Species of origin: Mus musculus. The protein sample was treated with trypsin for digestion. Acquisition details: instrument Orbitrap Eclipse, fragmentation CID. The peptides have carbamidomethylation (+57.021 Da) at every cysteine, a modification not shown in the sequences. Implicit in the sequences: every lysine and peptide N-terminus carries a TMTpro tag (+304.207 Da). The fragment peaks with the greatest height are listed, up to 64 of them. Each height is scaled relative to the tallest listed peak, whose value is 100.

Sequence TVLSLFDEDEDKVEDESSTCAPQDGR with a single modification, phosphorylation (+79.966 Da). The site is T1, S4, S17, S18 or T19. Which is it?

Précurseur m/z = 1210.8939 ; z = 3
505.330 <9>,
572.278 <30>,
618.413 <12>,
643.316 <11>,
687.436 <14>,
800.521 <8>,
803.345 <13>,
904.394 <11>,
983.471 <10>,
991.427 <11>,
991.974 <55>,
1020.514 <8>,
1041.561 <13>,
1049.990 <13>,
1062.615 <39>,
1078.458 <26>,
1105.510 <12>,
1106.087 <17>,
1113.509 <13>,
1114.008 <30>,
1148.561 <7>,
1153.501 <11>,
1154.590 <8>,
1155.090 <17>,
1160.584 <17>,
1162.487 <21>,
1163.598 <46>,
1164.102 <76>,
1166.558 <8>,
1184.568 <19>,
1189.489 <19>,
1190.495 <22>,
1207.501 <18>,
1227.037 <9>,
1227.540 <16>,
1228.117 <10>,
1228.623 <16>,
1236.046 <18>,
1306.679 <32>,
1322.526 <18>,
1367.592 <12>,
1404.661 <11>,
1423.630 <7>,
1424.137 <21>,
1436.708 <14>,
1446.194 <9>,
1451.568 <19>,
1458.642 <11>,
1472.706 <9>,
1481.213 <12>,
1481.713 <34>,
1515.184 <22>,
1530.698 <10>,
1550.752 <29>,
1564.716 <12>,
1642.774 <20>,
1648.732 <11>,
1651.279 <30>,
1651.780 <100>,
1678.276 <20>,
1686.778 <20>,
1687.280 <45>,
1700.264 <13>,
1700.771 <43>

A modification at S4 accounts for b(2) at 505.330 and b(3) at 618.413, whereas one at T1 does not. The modification must be on S4, not on S17, to fit y(15)++ at 991.974, y(10) at 1078.458 and y(17)++ at 1114.008. Agreement with y(15)++ at 991.974, y(10) at 1078.458 and y(17)++ at 1114.008 is found for S4 but not for S18. The location is S4: TVLS(ph)LFDEDEDKVEDESSTCAPQDGR.

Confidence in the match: secure, 99%
Peak identities:
- 505.33: b(2)
- 572.28: y(5)
- 618.41: b(3)
- 643.32: y(6)
- 687.44: b(4)-H3PO4
- 800.52: b(5)-H3PO4
- 803.35: y(7)
- 904.39: y(8)
- 991.43: y(9)
- 991.97: y(15)++
- 1041.56: b(13)-H3PO4++
- 1062.62: b(7)-H3PO4
- 1078.46: y(10)
- 1106.09: b(14)-H3PO4++
- 1114.01: y(17)++
- 1160.58: b(7)
- 1163.60: b(15)-H3PO4++
- 1164.10: b(15)-H3PO4++ isotope
- 1189.49: y(11)-H2O
- 1190.50: y(11)-H2O isotope
- 1207.50: y(11)
- 1227.04: y(19)-H2O++
- 1227.54: y(19)-NH3++
- 1228.12: b(16)-H3PO4++
- 1228.62: b(16)-H3PO4++ isotope
- 1236.05: y(19)++
- 1306.68: b(9)-H3PO4
- 1322.53: y(12)
- 1404.66: b(9)
- 1423.63: y(22)++
- 1424.14: y(22)++ isotope
- 1451.57: y(13)
- 1481.21: b(21)-H3PO4++
- 1481.71: b(21)-H3PO4++ isotope
- 1550.75: b(11)-H3PO4
- 1648.73: b(11)
- 1651.28: b(24)-H3PO4++
- 1651.78: b(24)-H3PO4++ isotope
- 1700.26: b(24)++
- 1700.77: b(24)++ isotope